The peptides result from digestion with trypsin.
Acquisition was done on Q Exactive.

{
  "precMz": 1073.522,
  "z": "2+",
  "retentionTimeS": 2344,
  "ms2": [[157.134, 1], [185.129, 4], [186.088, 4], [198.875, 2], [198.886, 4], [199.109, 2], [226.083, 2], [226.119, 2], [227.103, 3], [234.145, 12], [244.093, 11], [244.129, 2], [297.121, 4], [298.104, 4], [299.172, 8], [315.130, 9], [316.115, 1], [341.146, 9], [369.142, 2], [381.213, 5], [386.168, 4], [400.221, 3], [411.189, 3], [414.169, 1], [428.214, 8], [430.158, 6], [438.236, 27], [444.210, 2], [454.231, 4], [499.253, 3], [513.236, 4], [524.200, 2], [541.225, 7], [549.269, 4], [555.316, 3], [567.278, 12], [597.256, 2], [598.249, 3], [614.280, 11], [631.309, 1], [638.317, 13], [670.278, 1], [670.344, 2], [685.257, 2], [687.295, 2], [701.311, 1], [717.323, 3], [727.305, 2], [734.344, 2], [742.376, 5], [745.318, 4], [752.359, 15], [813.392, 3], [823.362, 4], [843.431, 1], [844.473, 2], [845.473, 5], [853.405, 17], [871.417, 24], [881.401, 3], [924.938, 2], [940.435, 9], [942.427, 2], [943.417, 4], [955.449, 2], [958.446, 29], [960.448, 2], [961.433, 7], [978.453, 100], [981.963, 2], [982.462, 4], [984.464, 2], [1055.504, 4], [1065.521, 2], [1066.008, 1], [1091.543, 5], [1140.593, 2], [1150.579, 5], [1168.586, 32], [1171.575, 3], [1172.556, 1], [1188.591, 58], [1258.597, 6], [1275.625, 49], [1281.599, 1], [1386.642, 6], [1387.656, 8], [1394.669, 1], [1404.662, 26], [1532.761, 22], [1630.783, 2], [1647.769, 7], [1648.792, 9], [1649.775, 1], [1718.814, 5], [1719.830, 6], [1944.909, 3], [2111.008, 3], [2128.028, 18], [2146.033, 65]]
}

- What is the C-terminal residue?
  Lysine, i.e. K.

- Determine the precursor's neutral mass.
  2145.029 Da; that is (m/z − 1.00728) times 2.

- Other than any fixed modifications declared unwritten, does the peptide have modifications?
  No reportable modification.

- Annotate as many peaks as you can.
  157.134 -> a2, 185.129 -> b2, 186.088 -> int AN, 199.109 -> int PE-28, 226.083 -> int NE-18, 227.103 -> int PE, 234.145 -> y2, 244.093 -> int NE, 244.129 -> int DK, 297.121 -> int ANE-18, 298.104 -> int EAD-18, 299.172 -> b3, 315.130 -> int ANE, 316.115 -> int EAD, 341.146 -> int PEN, 381.213 -> y3, 386.168 -> int ANEA, 400.221 -> a4, 411.189 -> b4-17, 428.214 -> b4, 430.158 -> int NEAD, 438.236 -> y4, 444.210 -> int EADK, 454.231 -> int LPEN, 499.253 -> b5, 541.225 -> int PENAE, 549.269 -> y5-18, 567.278 -> y5, 597.256 -> b6-17, 598.249 -> int PENAEG, 614.280 -> b6, 638.317 -> y6, 734.344 -> y7-18, 742.376 -> b7, 752.359 -> y7, 853.405 -> b8-18, 871.417 -> b8, 881.401 -> y8, 940.435 -> b9-18, 958.446 -> b9, 960.448 -> y9-18, 961.433 -> y9-17, 978.453 -> y9, 1055.504 -> b10, 1091.543 -> y10, 1140.593 -> a11, 1150.579 -> b11-18, 1168.586 -> b11, 1171.575 -> y11-17, 1188.591 -> y11, 1258.597 -> y12-17, 1275.625 -> y12, 1394.669 -> b13, 1404.662 -> y13, 1532.761 -> y14, 1718.814 -> y16, 1719.830 -> y16 isotope, 2146.033 -> p

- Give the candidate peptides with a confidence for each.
  * LANEADKESPLPENAEGFSK 99%

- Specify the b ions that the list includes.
  b2, b3, b4, b5, b6, b7, b8, b9, b10, b11 and b13.

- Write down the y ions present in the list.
  y2, y3, y4, y5, y6, y7, y8, y9, y10, y11, y12, y13, y14 and y16.

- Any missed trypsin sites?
  Cleavage was missed after K7, for a total of 1.

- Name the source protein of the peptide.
  Treponemal membrane protein A (tmpA, P29721, Treponema phagedenis), residues 268 to 287; number of other genes with the same peptide: 1.